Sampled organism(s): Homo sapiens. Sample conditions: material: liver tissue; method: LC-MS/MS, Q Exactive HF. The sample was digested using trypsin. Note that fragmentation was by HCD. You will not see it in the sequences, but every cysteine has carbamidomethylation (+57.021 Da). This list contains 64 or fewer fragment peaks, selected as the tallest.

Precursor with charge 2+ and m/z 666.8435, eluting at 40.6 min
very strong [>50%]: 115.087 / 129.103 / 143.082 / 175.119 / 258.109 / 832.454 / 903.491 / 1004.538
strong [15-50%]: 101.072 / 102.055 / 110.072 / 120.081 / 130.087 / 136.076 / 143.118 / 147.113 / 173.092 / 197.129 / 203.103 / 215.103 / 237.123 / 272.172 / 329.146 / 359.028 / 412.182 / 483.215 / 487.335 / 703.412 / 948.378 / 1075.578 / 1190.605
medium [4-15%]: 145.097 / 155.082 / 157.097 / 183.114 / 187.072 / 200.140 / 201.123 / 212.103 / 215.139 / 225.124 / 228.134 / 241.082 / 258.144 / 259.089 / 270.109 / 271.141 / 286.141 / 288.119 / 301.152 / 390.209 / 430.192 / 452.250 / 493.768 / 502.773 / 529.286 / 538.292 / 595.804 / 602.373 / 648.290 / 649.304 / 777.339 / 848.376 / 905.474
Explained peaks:
175.119 y_1 +R
487.335 y_4 +LAK
703.412 y_6 +TD
832.454 y_7 +E
903.491 y_8 +A
452.250 y_8++
1004.538 y_9 +T
502.773 y_9++
1075.578 y_10 +A
538.292 y_10++
1190.605 y_11 +D
595.804 y_11++
143.082 b_1 +[Carbamyl]-V
258.109 b_2 +D
329.146 b_3 +A
430.192 b_4 +T
493.768 y_9-H2O++
529.286 y_10-H2O++
412.182 b_4-H2O
115.087 a_1
301.152 a_3
145.097 internal AT-CO
155.082 internal AT-H2O
173.092 internal AT
187.072 internal DA
200.140 internal AK
270.109 internal DAT-H2O
288.119 internal DAT
102.055 E immonium
Top candidate: [Carbamyl]-VDATAETDLAKR, probability 0.99
Modifications: carbamylation on the N-terminus; Formula: C54H93N17O22; Calculated monoisotopic mass: 1331.6681 Da; Error: +3.3 ppm; Intensity explained: 61%; Bond coverage: 8 of 11; Taxon: Homo sapiens; Observed mass: 1331.672 Da